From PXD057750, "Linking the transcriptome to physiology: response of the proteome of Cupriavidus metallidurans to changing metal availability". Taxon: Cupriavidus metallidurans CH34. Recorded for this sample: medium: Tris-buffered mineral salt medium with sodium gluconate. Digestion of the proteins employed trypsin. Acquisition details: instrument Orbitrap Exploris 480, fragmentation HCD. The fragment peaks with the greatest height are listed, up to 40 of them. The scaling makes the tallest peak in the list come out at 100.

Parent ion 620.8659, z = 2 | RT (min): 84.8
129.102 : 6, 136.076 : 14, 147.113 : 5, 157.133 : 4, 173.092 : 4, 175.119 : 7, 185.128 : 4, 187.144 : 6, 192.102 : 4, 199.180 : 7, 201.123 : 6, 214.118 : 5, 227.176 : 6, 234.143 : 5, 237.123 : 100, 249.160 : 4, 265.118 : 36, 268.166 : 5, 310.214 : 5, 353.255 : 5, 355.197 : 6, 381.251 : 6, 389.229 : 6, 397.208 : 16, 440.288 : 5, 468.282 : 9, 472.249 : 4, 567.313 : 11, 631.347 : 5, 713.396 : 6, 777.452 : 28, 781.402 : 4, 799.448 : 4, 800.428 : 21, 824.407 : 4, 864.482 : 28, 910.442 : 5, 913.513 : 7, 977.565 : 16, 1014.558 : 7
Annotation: 175.119 -> y1 +R, 472.249 -> y4 +PAE, 713.396 -> y7 +GAL, 800.428 -> y8 +S, 913.513 -> y9 +I, 1014.558 -> y10 +T, 227.176 -> b2 +LL, 310.214 -> b3-H2O, 199.180 -> a2
Candidate peptides:
  LLTISGALPAER: confident, 99%
Molecular formula: C55H97N15O17
Mass error: -1.2 ppm
Explained intensity: 16%
Protein match: Urease accessory protein UreG (ureG, Q1LPS6)
Taxon: Cupriavidus metallidurans
Neutral mass: 1239.717 Da
Stretches of unproven order: G6-L8, P9-E11